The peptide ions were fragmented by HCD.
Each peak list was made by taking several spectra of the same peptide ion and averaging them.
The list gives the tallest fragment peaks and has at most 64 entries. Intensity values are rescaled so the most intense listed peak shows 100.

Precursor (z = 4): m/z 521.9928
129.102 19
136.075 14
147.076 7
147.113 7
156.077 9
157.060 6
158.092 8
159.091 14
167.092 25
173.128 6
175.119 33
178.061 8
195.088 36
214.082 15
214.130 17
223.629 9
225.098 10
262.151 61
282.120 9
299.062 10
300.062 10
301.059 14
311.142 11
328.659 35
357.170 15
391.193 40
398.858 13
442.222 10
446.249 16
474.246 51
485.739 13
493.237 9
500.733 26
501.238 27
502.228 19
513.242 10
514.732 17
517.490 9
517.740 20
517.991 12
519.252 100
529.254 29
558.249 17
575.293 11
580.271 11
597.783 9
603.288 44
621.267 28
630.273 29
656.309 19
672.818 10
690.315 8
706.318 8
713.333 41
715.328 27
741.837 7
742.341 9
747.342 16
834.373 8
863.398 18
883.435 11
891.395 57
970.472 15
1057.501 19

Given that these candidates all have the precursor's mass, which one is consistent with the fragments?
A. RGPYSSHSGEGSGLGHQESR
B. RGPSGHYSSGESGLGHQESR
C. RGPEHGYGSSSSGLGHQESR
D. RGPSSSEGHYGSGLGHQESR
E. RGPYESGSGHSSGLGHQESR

E.

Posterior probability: 0.99
Assignments: y(1) 175.119 | y(2) 262.151 | y(3) 391.193 | y(4) 519.252 | y(5) 656.309 | y(5)²⁺ 328.659 | y(6) 713.333 | y(6)²⁺ 357.170 | y(8) 883.435 | y(8)²⁺ 442.222 | y(9) 970.472 | y(9)²⁺ 485.739 | y(10) 1057.501 | y(10)²⁺ 529.254 | y(11)²⁺ 597.783 | y(11)³⁺ 398.858 | y(15)²⁺ 741.837 | b(2) 214.130 | b(4) 474.246 | b(5) 603.288 | b(6) 690.315 | b(7) 747.342 | b(8) 834.373 | b(9) 891.395 | b(10)²⁺ 514.732 | b(11)²⁺ 558.249 | b(13)²⁺ 630.273 | b(15)²⁺ 715.328 | y(1)-NH3 158.092 | y(4)-H2O 501.238 | y(4)-NH3 502.228 | b(13)-H2O²⁺ 621.267 | b(15)-H2O²⁺ 706.318 | a(4) 446.249 | a(5) 575.293 | a(9) 863.398 | p-H2O⁴⁺ 517.490 | p-NH3⁴⁺ 517.740 | internal-GH-CO 167.092 | internal-GH 195.088 | internal-HS 225.098 | internal-SGH 282.120 | imm(Y) 136.075 | p-NH3⁴⁺+i 517.991 | y(15)²⁺+i 742.341